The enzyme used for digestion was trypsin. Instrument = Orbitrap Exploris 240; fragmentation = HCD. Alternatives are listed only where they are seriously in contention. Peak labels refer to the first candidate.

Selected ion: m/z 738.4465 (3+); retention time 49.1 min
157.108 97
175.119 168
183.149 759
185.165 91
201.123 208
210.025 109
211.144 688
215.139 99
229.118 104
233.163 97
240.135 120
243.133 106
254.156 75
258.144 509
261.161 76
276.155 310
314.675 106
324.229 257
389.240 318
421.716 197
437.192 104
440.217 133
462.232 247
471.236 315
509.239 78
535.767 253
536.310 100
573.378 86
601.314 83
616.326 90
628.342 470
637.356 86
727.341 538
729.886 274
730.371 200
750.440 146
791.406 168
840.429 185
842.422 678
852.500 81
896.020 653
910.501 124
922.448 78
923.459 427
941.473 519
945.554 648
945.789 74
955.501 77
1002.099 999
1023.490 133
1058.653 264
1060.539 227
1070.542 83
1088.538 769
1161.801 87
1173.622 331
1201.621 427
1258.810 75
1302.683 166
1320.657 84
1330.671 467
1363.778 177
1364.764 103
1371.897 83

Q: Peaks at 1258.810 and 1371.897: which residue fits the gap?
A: A residue mass of 113.084, that of leucine or isoleucine (L/I), matches the observed gap of 113.087.

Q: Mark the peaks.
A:
ion	m/z
y1 +R	175.12
y5	616.33
y7 +PE	842.42
y7(2+)	421.72
y8 +L	955.50
y12	1363.78
y15(2+) +ALR	852.50
y16(2+) +S	896.02
y17(2+) +V	945.55
y18(2+) +L	1002.10
y19(2+) +L	1058.65
b2 +PL	211.14
b3 +L	324.23
b11(2+)	573.38
b12 +L	1258.81
b13 +L	1371.90
y1-H2O	157.11
a2	183.15
int(VSA-H2O)	240.14
int(VSA)	258.14

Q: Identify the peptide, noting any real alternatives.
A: PLLVSALRPVVLLPEC[+57.0215]LAPR (confidence 99%)

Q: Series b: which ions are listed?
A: b2, b3, b11, b12 and b13.

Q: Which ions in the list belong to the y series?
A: y1, y5, y7, y8, y12, y15, y16, y17, y18 and y19.